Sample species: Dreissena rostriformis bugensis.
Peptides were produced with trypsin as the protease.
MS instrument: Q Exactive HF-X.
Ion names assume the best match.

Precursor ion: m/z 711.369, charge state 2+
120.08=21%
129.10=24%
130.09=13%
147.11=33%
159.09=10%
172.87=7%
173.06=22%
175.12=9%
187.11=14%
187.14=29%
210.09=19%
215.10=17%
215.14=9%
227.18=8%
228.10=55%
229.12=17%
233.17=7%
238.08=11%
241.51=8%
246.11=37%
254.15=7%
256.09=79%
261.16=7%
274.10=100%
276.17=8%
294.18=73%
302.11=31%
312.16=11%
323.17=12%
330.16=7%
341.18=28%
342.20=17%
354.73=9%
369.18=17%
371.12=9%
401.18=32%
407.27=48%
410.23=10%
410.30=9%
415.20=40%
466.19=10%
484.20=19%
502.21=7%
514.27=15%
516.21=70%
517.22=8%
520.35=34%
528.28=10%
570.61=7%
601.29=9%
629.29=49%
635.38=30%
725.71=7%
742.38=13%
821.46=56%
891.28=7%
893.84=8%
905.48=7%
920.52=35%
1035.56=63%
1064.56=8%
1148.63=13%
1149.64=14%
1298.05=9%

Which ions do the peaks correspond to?
  120.08 Imm-F
  129.10 y1-H2O
  130.09 y1-NH3
  147.11 y1
  159.09 Imm-W
  173.06 b2
  187.11 internal DV-CO
  187.14 internal TL-CO
  215.10 internal DV
  215.14 internal TL
  227.18 internal II
  229.12 internal LD
  233.17 internal IF-CO
  246.11 a3
  256.09 b3-H2O
  261.16 internal IF
  274.10 b3
  276.17 y2-H2O
  294.18 y2
  302.11 internal WD
  312.16 internal TLD-H2O
  330.16 internal TLD
  342.20 internal DII
  369.18 b4-H2O
  401.18 internal DVW
  407.27 y3
  415.20 internal WDI
  484.20 b5-H2O
  502.21 b5
  514.27 internal LDVW
  516.21 internal DVWD
  520.35 y4
  528.28 internal WDII
  635.38 y5
  821.46 y6
  920.52 y7
  1035.56 y8
  1148.63 y9
  1149.64 y9 isotope

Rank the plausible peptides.
DGTLDVWDIIFK, probability 0.99

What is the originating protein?
Dynein intermediate chain 3, ciliary (DPMN_181571, A0A9D4DEQ3, Dreissena polymorpha), residues 428 to 439.

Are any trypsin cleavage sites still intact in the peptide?
Count: 0.

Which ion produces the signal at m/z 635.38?
What appears at m/z 635.38 is y5, namely the last 5 residues (DIIFK), charge 1+.